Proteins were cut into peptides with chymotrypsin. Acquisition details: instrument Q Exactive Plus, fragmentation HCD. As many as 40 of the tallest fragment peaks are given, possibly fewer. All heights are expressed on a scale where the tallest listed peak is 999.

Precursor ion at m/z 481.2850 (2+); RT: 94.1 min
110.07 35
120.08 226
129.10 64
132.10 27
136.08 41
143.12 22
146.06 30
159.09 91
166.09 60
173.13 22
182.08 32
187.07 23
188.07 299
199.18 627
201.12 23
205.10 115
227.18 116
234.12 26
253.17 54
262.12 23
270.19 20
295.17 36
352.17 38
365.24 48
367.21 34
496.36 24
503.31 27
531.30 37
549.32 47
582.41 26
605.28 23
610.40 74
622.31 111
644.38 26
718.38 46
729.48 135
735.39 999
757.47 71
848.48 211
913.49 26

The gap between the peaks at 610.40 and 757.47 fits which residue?
It works out to 147.07, which fits phenylalanine (F) (residue mass 147.07).

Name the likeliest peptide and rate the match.
LIIRNFW
Posterior probability: 99%

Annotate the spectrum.
Imm-F = 120.08, Imm-W = 159.09, a2 = 199.18, y1 = 205.10, b2 = 227.18, int. NF-CO = 234.12, int. NF = 262.12, int. IR = 270.19, y2 = 352.17, b4 = 496.36, int. IRNF = 531.30, a5 = 582.41, y4-NH3 = 605.28, b5 = 610.40, y4 = 622.31, a6 = 729.48, y5 = 735.39, b6 = 757.47, y6 = 848.48

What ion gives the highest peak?
At m/z 735.39 the ion is y5, which denotes the last 5 residues (IRNFW), charge 1+.

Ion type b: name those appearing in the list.
b2, b4, b5 and b6.

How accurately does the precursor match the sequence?
The m/z calculates to 481.2845, so the error is +1.0 ppm.